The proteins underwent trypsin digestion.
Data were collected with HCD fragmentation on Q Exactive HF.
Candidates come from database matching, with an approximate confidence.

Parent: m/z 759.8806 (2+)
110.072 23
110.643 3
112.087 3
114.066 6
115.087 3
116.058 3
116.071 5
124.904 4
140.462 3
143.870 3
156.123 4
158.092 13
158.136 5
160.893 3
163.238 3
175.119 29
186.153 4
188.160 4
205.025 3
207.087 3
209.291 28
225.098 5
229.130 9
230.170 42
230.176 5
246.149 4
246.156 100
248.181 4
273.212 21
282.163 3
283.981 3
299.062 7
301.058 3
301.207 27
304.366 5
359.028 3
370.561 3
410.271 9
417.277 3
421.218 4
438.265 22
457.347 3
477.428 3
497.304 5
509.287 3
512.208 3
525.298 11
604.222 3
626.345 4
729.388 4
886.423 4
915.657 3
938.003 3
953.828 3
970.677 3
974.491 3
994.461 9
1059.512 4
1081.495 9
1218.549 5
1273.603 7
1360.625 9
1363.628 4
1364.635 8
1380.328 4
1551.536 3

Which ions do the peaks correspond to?
175.119: y1 +R, 246.156: y2 +A, 994.461: y10, 1081.495: y11 +S, 1218.549: y12 +H, 301.207: b1 +(+229.16)-A, 438.265: b2 +H, 525.298: b3 +S, 626.345: b4 +T, 1059.512: b9, 1273.603: b11 +VD, 158.092: y1-NH3, 229.130: y2-NH3, 273.212: a1, 410.271: a2, 497.304: a3, 207.087: HS-H2O internal, 225.098: HS internal, 110.072: imm H, 112.087: imm R-NH3, 230.170: whole tag

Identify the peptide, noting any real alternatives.
(+229.16)-AHSTMTGSGVDAR
Chance of being right: 99%

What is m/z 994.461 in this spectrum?
m/z 994.461 = y10; the last 10 residues (TMTGSGVDAR), charge 1+.

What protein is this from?
Autophagy-related protein 9A (ATG9A, Q7Z3C6), residues 668 to 680.

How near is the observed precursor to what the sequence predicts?
We calculate m/z 759.8802, so the error is +0.5 ppm.

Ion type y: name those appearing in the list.
y1, y2, y10, y11 and y12.